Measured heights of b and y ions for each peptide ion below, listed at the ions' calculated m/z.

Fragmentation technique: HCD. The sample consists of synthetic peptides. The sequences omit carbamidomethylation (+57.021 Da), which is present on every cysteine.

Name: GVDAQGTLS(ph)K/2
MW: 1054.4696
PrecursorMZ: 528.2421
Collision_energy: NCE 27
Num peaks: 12
147.113 7 y(1)
157.097 74 b(2)
272.124 68 b(3)
314.111 9 y(2)
343.161 23 b(4)
427.195 4 y(3)
450.197 6 y(8)++
471.220 8 b(5)
585.264 48 y(5)
713.323 6 y(6)
784.360 40 y(7)
899.387 100 y(8)

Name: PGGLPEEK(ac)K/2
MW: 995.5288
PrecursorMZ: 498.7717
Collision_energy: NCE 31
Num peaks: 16
147.113 5 y(1)
155.081 13 b(2)
212.103 50 b(3)
317.218 21 y(2)
325.187 24 b(4)
336.682 4 y(5)++
422.240 1 b(5)
446.261 10 y(3)
551.282 2 b(6)
575.304 4 y(4)
672.356 100 y(5)
680.325 2 b(7)
785.440 4 y(6)
842.462 11 y(7)
850.430 1 b(8)
899.483 36 y(8)

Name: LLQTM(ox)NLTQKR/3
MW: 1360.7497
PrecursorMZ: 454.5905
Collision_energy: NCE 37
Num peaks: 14
175.119 56 y(1)
227.175 14 b(2)
303.214 21 y(2)
323.206 3 y(5)++
380.227 4 y(6)++
431.272 37 y(3)
453.745 8 y(7)++
504.269 12 y(8)++
532.320 100 y(4)
568.298 3 y(9)++
645.404 39 y(5)
759.447 59 y(6)
906.483 8 y(7)
1007.530 10 y(8)